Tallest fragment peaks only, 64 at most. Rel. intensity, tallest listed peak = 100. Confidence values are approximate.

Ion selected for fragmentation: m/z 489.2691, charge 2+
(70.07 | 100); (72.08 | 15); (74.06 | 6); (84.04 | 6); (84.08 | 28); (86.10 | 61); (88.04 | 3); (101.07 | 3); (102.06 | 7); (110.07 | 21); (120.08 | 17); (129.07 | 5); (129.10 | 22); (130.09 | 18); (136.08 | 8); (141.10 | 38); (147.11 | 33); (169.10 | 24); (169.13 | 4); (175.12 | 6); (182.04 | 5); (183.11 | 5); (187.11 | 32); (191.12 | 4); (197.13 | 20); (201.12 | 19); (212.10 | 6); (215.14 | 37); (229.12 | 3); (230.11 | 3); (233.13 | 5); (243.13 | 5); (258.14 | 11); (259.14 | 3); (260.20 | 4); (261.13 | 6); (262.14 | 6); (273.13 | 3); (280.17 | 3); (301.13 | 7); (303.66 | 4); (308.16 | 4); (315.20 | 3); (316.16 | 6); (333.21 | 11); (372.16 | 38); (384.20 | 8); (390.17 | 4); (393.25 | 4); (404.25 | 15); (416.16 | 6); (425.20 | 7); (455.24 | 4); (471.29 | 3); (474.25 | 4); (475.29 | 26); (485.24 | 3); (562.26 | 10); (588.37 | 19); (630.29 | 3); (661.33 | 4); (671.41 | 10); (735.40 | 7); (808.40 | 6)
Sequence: EIM[Oxidation]LAAK[Carboxymethyl]K
Match probability: 0.75
Lower-ranked matches: none
Precursor neutral mass: 976.524 Da
Assignments:
m/z 84.04: E-H2O immonium
m/z 84.08: K-NH3 immonium
m/z 86.10: L/I immonium
m/z 102.06: a1+
m/z 129.10: y1-H2O+
m/z 130.09: y1-NH3+
m/z 147.11: y1+
m/z 215.14: a2+
m/z 243.13: b2+
m/z 315.20: y2-H2O+
m/z 333.21: y2+
m/z 372.16: b3-H2O+
m/z 390.17: b3+
m/z 404.25: y3+
m/z 475.29: y4+
m/z 485.24: b4-H2O+
m/z 588.37: y5+
m/z 671.41: y6-CH4SO+
m/z 735.40: y6+

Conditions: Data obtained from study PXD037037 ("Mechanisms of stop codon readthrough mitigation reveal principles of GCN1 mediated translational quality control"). Species listed for the study: Caenorhabditis elegans and Homo sapiens. enzyme=trypsin. The instrument in this experiment was Q Exactive HF; ions were fragmented by HCD.